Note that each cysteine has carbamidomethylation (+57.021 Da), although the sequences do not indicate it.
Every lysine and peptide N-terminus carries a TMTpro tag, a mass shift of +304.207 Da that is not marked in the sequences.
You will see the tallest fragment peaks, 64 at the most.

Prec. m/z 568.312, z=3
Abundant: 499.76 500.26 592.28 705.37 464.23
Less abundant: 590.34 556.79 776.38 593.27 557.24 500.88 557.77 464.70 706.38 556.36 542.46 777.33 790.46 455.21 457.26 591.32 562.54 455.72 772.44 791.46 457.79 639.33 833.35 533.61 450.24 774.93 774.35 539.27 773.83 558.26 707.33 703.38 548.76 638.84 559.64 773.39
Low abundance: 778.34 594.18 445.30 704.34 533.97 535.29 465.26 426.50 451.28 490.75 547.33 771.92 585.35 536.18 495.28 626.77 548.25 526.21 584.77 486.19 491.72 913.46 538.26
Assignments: y4 at 535.29, y5 +G at 592.28, y6 +I at 705.37, y7 +A at 776.38, y8 +H at 913.46, y10²⁺ +IS at 557.24, b3 +IGD at 590.34, b4 +I at 703.38, b5 +S at 790.46, b6²⁺ +H at 464.23, b7²⁺ +A at 499.76, b8²⁺ +I at 556.79, b9²⁺ +G at 584.77, b5-H2O at 772.44, b6-H2O²⁺ at 455.21, b7-H2O²⁺ at 490.75, b8-H2O²⁺ at 547.33, y8²⁺ or b2-H2O at 457.26, b3+i at 591.32, y6+i at 706.38, b5-H2O+i at 773.39, b5+i at 791.46
Proposed sequence: IGDISHAIGTVCR, probability 99%
Elemental formula: C66[13C]7H124N20[15N]2O22S; Share of listed intensity explained: 51%; Source protein: Methionine aminopeptidase (map, A0A291QJN1); Taxon: Streptomyces formicae; Measured neutral mass: 1701.914 Da

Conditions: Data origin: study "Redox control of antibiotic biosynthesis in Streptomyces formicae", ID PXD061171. Taxonomy: Streptomyces formicae. Conditions of this sample: material: whole-cell biomass; medium: SFM agar; time: 5 days growth. The sample was digested using trypsin. Precursors were fragmented using CID; instrument: Orbitrap Eclipse. Expect fragment mass errors of up to 0.5 m/z.